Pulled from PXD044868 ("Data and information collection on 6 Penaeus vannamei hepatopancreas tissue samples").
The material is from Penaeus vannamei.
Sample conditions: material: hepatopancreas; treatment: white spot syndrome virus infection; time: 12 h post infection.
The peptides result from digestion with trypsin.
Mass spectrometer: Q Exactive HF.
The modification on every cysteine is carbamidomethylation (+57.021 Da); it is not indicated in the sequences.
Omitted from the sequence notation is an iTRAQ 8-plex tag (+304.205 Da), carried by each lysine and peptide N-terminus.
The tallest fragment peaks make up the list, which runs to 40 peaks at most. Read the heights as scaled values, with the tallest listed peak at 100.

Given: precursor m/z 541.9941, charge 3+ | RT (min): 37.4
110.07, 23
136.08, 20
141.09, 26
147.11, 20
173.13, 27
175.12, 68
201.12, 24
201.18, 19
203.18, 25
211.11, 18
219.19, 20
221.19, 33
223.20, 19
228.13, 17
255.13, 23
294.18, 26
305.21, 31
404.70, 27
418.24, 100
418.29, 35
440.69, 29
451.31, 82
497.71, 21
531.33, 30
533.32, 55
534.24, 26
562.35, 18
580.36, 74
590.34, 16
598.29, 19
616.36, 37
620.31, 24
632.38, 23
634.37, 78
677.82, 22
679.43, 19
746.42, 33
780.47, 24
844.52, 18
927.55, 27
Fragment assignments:
mz,ion
451.31,y1
580.36,y2
679.43,y3
780.47,y4
418.29,b1
533.32,b2
634.37,b3
562.35,y2-H2O
616.36,b3-H2O
927.55,b6-H2O
305.21,whole tag
Suggested sequence: IDTPLTVEK, probability 99%
Mods: only the fixed ones
Chemical formula: C59[13C]14H126N16[15N]2O22
Theoretical neutral mass: 1622.9704 Da
Precursor error: -6.1 ppm
Explained intensity: 38%
Cleavages seen: 7 of 8
Source protein: Xanthine dehydrogenase (C7M84_013571, A0A3R7NW33)
Organism: Penaeus vannamei
Observed mass: 1622.960 Da
Order not fixed by the main ion series: P4-L5